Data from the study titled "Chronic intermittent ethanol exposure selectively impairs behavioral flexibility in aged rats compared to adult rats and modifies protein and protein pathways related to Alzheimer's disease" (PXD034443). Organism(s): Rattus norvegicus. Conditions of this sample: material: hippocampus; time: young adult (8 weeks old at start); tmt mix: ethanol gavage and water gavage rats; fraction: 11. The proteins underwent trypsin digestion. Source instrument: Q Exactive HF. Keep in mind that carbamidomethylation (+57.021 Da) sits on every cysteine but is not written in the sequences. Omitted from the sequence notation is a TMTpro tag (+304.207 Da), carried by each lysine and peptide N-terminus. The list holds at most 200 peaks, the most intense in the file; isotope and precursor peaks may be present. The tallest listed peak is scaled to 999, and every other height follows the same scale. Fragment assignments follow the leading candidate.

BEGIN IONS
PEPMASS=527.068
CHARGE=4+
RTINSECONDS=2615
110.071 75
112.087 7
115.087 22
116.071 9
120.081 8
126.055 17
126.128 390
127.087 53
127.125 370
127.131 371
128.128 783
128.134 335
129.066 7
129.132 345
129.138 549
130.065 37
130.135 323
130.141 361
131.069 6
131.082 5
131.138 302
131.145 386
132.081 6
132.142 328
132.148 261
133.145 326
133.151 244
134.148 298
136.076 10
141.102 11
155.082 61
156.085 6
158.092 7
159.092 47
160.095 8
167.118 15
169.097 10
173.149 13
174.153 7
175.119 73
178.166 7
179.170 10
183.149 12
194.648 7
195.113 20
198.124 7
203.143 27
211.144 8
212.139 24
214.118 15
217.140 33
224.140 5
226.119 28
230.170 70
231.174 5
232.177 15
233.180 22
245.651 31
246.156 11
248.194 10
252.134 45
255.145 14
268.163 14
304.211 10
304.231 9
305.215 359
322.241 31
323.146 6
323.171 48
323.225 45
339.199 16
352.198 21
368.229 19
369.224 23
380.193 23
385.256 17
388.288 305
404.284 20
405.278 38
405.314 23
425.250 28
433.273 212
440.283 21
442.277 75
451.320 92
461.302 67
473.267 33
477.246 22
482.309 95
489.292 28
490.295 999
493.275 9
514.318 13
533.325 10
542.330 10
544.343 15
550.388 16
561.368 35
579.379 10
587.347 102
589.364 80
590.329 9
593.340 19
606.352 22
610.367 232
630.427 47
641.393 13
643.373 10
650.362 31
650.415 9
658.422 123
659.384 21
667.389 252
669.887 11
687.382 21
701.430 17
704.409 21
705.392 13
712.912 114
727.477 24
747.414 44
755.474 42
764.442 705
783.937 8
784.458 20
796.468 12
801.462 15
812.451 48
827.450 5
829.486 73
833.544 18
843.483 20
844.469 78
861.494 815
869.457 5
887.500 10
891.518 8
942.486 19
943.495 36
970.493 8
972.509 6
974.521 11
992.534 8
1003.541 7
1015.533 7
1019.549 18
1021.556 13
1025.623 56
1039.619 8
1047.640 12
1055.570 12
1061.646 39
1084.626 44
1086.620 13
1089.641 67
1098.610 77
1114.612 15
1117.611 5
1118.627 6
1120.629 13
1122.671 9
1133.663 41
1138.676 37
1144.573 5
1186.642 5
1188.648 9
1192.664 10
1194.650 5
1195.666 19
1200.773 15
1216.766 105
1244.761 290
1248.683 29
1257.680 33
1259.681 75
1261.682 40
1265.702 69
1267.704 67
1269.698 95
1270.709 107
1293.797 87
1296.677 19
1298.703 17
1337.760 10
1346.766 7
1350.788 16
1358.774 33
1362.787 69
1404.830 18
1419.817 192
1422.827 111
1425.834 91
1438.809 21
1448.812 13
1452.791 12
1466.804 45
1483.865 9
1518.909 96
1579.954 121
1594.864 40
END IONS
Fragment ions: 112.087 [Imm-R-NH3], 126.128 [tag reporter], 127.087 [int. GP-CO], 127.125 [tag reporter], 127.131 [tag reporter], 128.128 [tag reporter], 128.134 [tag reporter], 129.066 [int. AG], 129.132 [tag reporter], 129.138 [tag reporter], 130.135 [tag reporter], 130.141 [tag reporter], 131.138 [tag reporter], 131.145 [tag reporter], 132.142 [tag reporter], 132.148 [tag reporter], 133.145 [tag reporter], 133.151 [tag reporter], 134.148 [tag reporter], 141.102 [int. PA-CO], 155.082 [int. GP], 156.085 [int. GP iso1], 158.092 [y1-NH3], 167.118 [int. PP-CO], 169.097 [int. PA], 175.119 [y1], 183.149 [int. PI-CO], 195.113 [int. PP], 198.124 [int. PQ-CO], 211.144 [int. PI], 226.119 [int. PQ], 252.134 [int. GPP], 305.215 [intact tag], 323.171 [int. PPQ], 368.229 [y3-NH3], 380.193 [int. GPPQ], 385.256 [y3], 405.278 [a1], 425.250 [y4-NH3], 433.273 [b1], 442.277 [y4], 473.267 [b2-NH3], 477.246 [int. PPGPAG], 490.295 [b2], 561.368 [int. QK], 587.347 [b3], 593.340 [y6-NH3], 610.367 [y6], 650.362 [y7-NH3], 658.422 [int. PQK], 667.389 [y7], 747.414 [y8-NH3], 755.474 [int. PPQK], 764.442 [y8], 844.469 [y9-NH3], 861.494 [y9], 1216.766 [a6], 1244.761 [b6], 1293.797 [y10], 1404.830 [y11-NH3], 1518.909 [y12]
Sequence: QGPPQKPPGPAGPIR (prob. 99%)
Molecular formula: C83[13C]14H159N23[15N]4O24; Monoisotopic mass: 2104.2402 Da; Taxon: Rattus norvegicus; Observed mass: 2104.243 Da